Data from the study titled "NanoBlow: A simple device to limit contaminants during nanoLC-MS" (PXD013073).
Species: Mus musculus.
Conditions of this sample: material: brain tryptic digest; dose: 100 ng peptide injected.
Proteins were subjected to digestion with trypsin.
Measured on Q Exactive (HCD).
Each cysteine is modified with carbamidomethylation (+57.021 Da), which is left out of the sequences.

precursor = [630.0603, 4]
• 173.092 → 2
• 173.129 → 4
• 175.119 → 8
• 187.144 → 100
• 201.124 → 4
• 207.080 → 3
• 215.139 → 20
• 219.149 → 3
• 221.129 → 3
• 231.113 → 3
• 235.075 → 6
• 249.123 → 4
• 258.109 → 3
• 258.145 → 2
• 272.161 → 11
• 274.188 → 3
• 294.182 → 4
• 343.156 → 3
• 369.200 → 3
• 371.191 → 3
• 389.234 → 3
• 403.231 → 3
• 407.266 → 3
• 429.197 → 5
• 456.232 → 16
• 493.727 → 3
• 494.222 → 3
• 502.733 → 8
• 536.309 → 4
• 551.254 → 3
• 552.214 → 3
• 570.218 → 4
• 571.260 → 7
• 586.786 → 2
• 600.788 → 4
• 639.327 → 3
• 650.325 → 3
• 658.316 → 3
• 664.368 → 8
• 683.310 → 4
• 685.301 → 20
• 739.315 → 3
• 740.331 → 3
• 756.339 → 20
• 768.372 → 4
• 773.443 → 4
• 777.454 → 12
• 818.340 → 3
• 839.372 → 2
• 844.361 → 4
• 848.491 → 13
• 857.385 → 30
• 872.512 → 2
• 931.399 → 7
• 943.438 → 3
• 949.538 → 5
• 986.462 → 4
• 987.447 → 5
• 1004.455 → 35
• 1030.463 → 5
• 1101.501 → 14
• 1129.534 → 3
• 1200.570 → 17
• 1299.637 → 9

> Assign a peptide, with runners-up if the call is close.
TLGISPFHEFADVVFTANDSGHR (0.99)

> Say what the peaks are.
internal TA = 173.09; internal IS-CO = 173.13; y1 = 175.12; a2 = 187.14; internal IS = 201.12; b2 = 215.14; internal FT-CO = 221.13; internal FT-H2O = 231.11; internal FT = 249.12; internal GIS = 258.15; b3 = 272.16; y6(2+) = 343.16; y3 = 369.20; y8(2+) = 429.20; y4 = 456.23; y9-H2O(2+) = 493.73; y9-NH3(2+) = 494.22; y9(2+) = 502.73; y5 = 571.26; b12(2+) = 658.32; y6 = 685.30; y7-NH3 = 739.32; y7 = 756.34; y14(2+) = 768.37; y8-H2O = 839.37; y8 = 857.39; y9 = 1004.46

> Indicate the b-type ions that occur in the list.
b2, b3 and b12.

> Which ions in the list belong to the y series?
y1, y3, y4, y5, y6, y7, y8, y9 and y14.

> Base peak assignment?
The identity of the m/z 187.144 peak is a2: the first 2 residues (TL), charge 1+, minus CO.